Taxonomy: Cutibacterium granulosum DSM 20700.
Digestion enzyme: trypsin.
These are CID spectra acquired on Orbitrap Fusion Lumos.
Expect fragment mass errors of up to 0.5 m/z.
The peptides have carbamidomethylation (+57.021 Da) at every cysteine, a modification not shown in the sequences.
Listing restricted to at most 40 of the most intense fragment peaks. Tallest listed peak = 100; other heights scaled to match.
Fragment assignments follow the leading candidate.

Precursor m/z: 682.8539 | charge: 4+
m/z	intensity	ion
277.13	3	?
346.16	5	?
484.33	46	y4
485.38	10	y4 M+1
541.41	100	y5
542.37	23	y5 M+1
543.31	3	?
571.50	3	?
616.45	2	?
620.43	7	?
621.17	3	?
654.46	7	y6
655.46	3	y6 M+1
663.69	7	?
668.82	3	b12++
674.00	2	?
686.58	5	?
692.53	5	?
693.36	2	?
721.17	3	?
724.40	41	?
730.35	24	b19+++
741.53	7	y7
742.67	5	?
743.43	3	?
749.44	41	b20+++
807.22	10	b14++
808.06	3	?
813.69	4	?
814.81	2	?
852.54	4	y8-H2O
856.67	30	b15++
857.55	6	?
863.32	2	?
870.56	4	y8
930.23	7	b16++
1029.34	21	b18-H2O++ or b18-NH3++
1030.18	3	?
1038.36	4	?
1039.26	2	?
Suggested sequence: RNPGEAEFHQAVFEVFESLGPVLR [very strong, 99%]
Elemental formula: C124H186N34O36
Monoisotopic mass: 2727.3769 Da